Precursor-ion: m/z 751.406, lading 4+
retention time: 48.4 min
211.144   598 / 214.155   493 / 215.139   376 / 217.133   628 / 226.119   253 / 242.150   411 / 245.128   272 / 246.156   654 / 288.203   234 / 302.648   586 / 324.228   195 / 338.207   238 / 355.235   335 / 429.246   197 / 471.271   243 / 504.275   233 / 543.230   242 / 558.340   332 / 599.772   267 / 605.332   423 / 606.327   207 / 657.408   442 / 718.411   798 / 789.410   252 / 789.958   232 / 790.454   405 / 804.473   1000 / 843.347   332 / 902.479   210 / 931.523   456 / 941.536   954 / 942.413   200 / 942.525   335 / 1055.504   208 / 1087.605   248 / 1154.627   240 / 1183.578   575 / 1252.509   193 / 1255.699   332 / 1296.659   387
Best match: IPFSDNIC(+57.02)NHILPLITNVHFVNGLVR 90%
Modifications: carbamidomethylation on C8
Matched intensity: 34%
Bonds covered: 9 of 25
Fragment ions: y_7 (804.473), y_8 (941.536), b_2 (211.144), y_6 (657.408), y_14++ isotope (790.454), y_5 (558.340), y_11 (1255.699), b_10++ (599.772), y_8++ (471.271), y_10 (1154.627), y_14++ (789.958), int(ILP) (324.228)

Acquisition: Sample organism: Echinococcus multilocularis. Experimental condition: material: metacestode vesicle tissue; method: nanoLC C18, Q Exactive, data-dependent label-free. The peptides result from digestion with trypsin. Fragmentation method: HCD.